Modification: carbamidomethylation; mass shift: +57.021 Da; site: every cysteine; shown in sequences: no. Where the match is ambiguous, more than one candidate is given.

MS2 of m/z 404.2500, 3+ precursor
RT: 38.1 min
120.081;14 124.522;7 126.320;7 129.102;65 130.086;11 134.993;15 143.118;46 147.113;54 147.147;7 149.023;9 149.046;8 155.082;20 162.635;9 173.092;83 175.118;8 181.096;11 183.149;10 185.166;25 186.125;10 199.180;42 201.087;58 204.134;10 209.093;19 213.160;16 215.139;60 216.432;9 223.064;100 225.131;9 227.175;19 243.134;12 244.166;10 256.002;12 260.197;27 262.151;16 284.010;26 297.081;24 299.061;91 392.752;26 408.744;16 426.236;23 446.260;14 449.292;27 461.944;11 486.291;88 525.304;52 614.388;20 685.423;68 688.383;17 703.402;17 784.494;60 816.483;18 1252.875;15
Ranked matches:
#1 AQ(deam)ILVAKPELK (99%)
PTMs: deamidation on Q2 | Molecular formula: C56H99N13O16 | Calculated monoisotopic mass: 1209.7333 Da | Error: -4.2 ppm | Cleavages seen: 8 of 10 | Taxon: Homo sapiens | Measured neutral mass: 1209.728 Da | Order taken from the database: A1-Q2, P8-E9
Ions assigned:
120.081;14 [n/a] 124.522;7 [n/a] 126.320;7 [n/a] 129.102;65 [y(1)-H2O+] 130.086;11 [y(1)-NH3+] 134.993;15 [n/a] 143.118;46 [n/a] 147.113;54 [y(1)+] 147.147;7 [n/a] 149.023;9 [n/a] 149.046;8 [n/a] 155.082;20 [n/a] 162.635;9 [n/a] 173.092;83 [a(2)+] 175.118;8 [n/a] 181.096;11 [n/a] 183.149;10 [n/a] 185.166;25 [n/a] 186.125;10 [n/a] 199.180;42 [n/a] 201.087;58 [b(2)+] 204.134;10 [n/a] 209.093;19 [n/a] 213.160;16 [n/a] 215.139;60 [n/a] 216.432;9 [n/a] 223.064;100 [n/a] 225.131;9 [n/a] 227.175;19 [n/a] 243.134;12 [n/a] 244.166;10 [n/a] 256.002;12 [n/a] 260.197;27 [y(2)+] 262.151;16 [n/a] 284.010;26 [n/a] 297.081;24 [n/a] 299.061;91 [n/a] 392.752;26 [y(7)++] 408.744;16 [n/a] 426.236;23 [AKPE internal] 446.260;14 [n/a] 449.292;27 [y(8)++] 461.944;11 [n/a] 486.291;88 [y(4)+] 525.304;52 [n/a] 614.388;20 [y(5)+] 685.423;68 [y(6)+] 688.383;17 [n/a] 703.402;17 [n/a] 784.494;60 [y(7)+] 816.483;18 [n/a] 1252.875;15 [n/a]

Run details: Sample species: Homo sapiens. Peptides were produced with trypsin as the protease. Precursor fragmentation: HCD.